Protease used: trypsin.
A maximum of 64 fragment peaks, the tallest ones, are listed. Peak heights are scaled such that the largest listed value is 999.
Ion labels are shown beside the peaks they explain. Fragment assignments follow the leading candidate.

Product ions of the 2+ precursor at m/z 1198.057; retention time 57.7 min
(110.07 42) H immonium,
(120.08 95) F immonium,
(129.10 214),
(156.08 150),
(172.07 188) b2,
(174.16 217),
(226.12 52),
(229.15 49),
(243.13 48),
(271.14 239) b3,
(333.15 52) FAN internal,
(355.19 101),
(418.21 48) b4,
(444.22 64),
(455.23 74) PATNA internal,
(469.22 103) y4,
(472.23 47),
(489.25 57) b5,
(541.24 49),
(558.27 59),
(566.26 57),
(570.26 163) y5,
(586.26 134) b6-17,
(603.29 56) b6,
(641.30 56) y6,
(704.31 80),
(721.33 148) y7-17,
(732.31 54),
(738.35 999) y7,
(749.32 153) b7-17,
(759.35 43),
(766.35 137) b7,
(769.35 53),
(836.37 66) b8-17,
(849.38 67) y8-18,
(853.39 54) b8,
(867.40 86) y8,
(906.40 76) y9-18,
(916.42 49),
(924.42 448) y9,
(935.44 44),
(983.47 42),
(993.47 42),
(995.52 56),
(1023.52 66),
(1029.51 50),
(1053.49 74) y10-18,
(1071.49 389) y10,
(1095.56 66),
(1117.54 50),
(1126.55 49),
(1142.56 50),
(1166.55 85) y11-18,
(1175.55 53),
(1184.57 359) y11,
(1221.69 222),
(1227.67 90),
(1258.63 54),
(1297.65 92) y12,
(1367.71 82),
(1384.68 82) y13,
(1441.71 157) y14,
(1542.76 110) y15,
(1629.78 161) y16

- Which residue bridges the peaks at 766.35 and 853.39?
  A gap of 87.04 fits serine (S), residue mass 87.03.

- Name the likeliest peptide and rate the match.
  {"GNVFANYSTGSILFGEPATNAQH": "90%"}

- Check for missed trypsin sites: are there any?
  Missed cleavages: none.